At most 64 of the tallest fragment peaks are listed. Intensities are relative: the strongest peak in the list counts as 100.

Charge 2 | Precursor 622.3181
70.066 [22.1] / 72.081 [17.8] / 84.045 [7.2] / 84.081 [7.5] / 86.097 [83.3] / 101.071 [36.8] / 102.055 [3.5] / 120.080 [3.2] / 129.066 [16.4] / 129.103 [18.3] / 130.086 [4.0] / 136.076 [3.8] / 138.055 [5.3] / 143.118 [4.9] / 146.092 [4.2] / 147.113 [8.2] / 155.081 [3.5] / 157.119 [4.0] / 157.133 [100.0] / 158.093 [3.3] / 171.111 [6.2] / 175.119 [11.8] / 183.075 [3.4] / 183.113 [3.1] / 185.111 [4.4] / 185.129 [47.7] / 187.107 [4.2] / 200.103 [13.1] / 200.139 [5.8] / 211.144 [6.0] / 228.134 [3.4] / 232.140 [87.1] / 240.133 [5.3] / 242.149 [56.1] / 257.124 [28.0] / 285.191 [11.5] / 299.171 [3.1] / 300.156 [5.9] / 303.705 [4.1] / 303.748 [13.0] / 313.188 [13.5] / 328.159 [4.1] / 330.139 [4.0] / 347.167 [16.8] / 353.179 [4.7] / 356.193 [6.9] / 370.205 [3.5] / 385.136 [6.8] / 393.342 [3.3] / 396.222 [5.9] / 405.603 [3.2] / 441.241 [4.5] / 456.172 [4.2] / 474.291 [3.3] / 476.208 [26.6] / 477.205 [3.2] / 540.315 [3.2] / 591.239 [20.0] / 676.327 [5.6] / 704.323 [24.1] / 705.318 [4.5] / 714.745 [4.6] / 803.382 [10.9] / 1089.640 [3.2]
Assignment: ALGAQVLDEN[+0.9840]GR, probability 0.99
Theoretical neutral mass: 1242.6204 Da | Precursor error: +1.0 ppm | Intensity explained: 78% | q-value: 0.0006 | Organism: Fructobacillus tropaeoli | Residues whose order the peaks leave open: A1-L2
Labelled peaks: a2 = 157.133 | y2 = 232.140 | L/I immonium = 86.097 | b3 = 242.149 | b2 = 185.129 | Q immonium = 101.071 | internal-GAQ = 257.124 | y4 = 476.208 | y6 = 704.323 | y5 = 591.239 | V immonium = 72.081 | y3 = 347.167 | internal-GA = 129.066 | b4 = 313.188 | internal-AQ = 200.103 | y1 = 175.119 | a4 = 285.191 | y7 = 803.382 | E-H2O immonium = 84.045 | internal-GAQV = 356.193 | internal-LG = 171.111 | internal-QV-CO = 200.139 | internal-LG-CO = 143.118 | b5 = 441.241 | y3-NH3 = 330.139 | E immonium = 102.055 | internal-LGAQ = 370.205 | internal-QV = 228.134 | y1-NH3 = 158.093 | b6 = 540.315 | internal-AQV = 299.171

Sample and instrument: Sample origin: Fructobacillus tropaeoli. Cell-free extract separated by SEC (Superdex 200) with ICP-MS detection of Se; main peak collected, reduced (DTT), alkylated (iodoacetamide), trypsin digested on filter; nanoLC C18 90 min gradient, Q Exactive HF MS/MS. Experimental condition: strain: CRL 2034; material: cell-free extract; medium: MRSf; time: 24 h growth; extract: size-exclusion chromatography selenium peak fraction, trypsin digest. Proteins were subjected to digestion with trypsin. Run on Q Exactive HF, fragmented with HCD.